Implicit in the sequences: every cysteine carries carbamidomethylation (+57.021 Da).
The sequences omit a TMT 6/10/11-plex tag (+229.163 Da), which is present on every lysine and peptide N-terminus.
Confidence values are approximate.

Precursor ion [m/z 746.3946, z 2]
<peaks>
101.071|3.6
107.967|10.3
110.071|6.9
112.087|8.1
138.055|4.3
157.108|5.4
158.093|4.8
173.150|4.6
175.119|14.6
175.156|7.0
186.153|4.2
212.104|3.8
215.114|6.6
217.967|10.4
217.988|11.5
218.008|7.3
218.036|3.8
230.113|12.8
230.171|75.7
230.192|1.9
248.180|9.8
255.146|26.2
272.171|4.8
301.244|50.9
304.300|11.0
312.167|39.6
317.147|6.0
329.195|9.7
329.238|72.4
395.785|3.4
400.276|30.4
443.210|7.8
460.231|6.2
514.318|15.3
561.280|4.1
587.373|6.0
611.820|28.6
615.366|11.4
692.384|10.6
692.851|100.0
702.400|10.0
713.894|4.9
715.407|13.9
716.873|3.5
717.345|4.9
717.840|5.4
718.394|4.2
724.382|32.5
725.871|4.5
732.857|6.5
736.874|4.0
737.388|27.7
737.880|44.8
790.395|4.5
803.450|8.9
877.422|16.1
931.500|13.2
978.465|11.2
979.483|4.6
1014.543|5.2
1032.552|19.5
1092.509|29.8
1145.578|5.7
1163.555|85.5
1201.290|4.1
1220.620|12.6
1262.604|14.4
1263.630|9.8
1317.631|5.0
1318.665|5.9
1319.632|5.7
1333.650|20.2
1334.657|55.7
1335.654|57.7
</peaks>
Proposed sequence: VANTSTQTMGPR (high, 99%)
Molecular formula: C58[13C]4H107N18[15N]O21S
Matched intensity: 58%
Protein: Polyadenylate-binding protein 1 (Pabpc1, Q9EPH8)
Order taken from the database: none
Identified fragments: 101.071 is immonium Q; 112.087 is immonium R-NH3; 157.108 is y_1-H2O+; 158.093 is y_1-NH3+; 175.119 is y_1+; 212.104 is internal TQ-H2O; 230.113 is internal TQ; 230.171 is cleaved tag; 255.146 is y_2-NH3+; 272.171 is y_2+; 301.244 is a_1+; 312.167 is y_3-NH3+; 317.147 is internal STQ; 329.195 is y_3+; 329.238 is b_1+; 400.276 is b_2+; 443.210 is y_4-NH3+; 460.231 is y_4+; 514.318 is b_3+; 561.280 is y_5+; 587.373 is a_4+; 615.366 is b_4+; 702.400 is b_5+; 737.388 is parent-H2O++; 737.880 is parent-NH3++; 790.395 is y_7+; 803.450 is b_6+; 877.422 is y_8+; 931.500 is b_7+; 978.465 is y_9+; 1014.543 is b_8-H2O+; 1032.552 is b_8+; 1092.509 is y_10+; 1145.578 is b_9-H2O+; 1163.555 is y_11+; 1220.620 is b_10+

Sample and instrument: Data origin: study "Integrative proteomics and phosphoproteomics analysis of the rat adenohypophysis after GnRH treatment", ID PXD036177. The sample derives from Rattus norvegicus. The sample was digested using trypsin. The fragmentation method was HCD, and the measurements were made on Q Exactive HF.